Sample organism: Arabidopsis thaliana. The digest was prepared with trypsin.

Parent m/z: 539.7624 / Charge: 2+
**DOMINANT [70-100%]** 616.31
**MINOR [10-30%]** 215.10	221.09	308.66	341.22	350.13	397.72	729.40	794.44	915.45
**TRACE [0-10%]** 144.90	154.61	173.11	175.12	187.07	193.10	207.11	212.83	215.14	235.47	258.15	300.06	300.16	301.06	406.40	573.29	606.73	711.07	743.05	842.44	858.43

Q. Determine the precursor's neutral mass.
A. The calculation (m/z − 1.00728) × 2 returns 1077.510 Da.

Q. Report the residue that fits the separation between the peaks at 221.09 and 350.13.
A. Measured gap 129.04 versus residue mass 129.04: a match to glutamate (E).

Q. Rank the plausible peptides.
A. YGELPENTR (very high)

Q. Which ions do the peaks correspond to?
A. 616.31 is y5; 221.09 is b2; 350.13 is b3; 915.45 is y8; 308.66 is y5²⁺; 858.43 is y7; 175.12 is y1; 193.10 is a2; 300.16 is int(GEL); 187.07 is int(GE)

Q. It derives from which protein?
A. Eukaryotic translation initiation factor 4C (MXH1.2, F4K1D3), residues 106 to 114; the same sequence is also encoded elsewhere (other genes: 4).

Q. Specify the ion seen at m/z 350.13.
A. At m/z 350.13 the ion is b3, which denotes the first 3 residues (YGE), charge 1+.

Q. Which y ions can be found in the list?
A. y1, y5, y7 and y8.